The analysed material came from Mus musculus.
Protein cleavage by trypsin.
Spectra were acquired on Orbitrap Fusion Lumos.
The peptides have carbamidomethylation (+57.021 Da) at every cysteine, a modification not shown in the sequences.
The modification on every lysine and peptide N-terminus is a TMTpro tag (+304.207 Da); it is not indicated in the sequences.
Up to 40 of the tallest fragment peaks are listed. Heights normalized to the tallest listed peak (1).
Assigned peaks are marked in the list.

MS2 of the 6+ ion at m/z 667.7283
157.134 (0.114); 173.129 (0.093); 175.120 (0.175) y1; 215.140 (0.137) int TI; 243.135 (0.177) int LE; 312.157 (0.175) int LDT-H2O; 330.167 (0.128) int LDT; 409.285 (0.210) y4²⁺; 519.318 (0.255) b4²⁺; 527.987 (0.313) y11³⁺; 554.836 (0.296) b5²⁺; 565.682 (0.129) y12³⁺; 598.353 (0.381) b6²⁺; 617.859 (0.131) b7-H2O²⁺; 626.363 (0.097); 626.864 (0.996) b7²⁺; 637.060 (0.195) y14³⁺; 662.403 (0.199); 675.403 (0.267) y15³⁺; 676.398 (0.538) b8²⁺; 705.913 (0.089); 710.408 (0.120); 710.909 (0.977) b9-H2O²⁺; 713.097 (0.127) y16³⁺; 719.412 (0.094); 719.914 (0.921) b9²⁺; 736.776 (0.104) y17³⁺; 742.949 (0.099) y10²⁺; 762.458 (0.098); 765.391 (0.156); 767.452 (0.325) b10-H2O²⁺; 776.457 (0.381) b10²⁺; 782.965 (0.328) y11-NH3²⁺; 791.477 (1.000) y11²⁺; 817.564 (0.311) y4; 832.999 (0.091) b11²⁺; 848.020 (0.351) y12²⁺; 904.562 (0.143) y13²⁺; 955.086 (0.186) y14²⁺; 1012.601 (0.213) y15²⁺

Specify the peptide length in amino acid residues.
It has 29 residues.

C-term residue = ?
That is arginine (R).

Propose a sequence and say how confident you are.
  KEGNASGVSLLEALDTILPPTRPTDKPLR (99%)